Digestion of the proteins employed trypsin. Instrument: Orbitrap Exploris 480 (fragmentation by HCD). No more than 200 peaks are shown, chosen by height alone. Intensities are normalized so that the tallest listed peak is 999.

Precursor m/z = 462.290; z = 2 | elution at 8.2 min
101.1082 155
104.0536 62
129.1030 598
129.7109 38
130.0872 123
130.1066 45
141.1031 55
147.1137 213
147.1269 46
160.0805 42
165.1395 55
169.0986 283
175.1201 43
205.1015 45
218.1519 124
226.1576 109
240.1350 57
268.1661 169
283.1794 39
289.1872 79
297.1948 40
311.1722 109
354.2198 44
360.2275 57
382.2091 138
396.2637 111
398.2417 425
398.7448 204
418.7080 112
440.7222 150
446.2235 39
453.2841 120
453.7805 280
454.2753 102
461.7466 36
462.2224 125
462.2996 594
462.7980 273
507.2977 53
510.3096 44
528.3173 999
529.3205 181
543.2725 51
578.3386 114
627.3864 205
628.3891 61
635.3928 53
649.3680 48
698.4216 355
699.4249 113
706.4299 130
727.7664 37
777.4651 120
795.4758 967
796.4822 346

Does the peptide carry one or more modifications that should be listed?
No, none to report.

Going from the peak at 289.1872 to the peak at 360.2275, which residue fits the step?
They sit 71.0403 apart, and that matches alanine (A) (residue mass 71.0371).

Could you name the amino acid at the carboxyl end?
Lysine, i.e. K.

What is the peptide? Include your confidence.
KPAVPAAAAK (99%)

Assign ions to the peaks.
| m/z | ion |
|---|---|
| 101.1082 | a(1) |
| 129.1030 | y(1)-H2O |
| 130.0872 | y(1)-NH3 |
| 130.1066 | y(1)-H2O iso1 |
| 141.1031 | int. PA-CO |
| 147.1137 | y(1) |
| 169.0986 | int. PA |
| 218.1519 | y(2) |
| 226.1576 | b(2) |
| 240.1350 | int. PAA |
| 268.1661 | int. PAV |
| 289.1872 | y(3) |
| 297.1948 | b(3) |
| 311.1722 | int. PAAA |
| 360.2275 | y(4) |
| 382.2091 | int. PAAAA |
| 396.2637 | b(4) |
| 398.2417 | y(9)++ |
| 398.7448 | y(9)++ iso1 |
| 453.2841 | prec-H2O++ |
| 453.7805 | prec-NH3++ |
| 507.2977 | int. PAVPAA |
| 528.3173 | y(6) |
| 529.3205 | y(6) iso1 |
| 627.3864 | y(7) |
| 628.3891 | y(7) iso1 |
| 635.3928 | b(7) |
| 698.4216 | y(8) |
| 699.4249 | y(8) iso1 |
| 706.4299 | b(8) |
| 777.4651 | b(9) |
| 795.4758 | y(9) |
| 796.4822 | y(9) iso1 |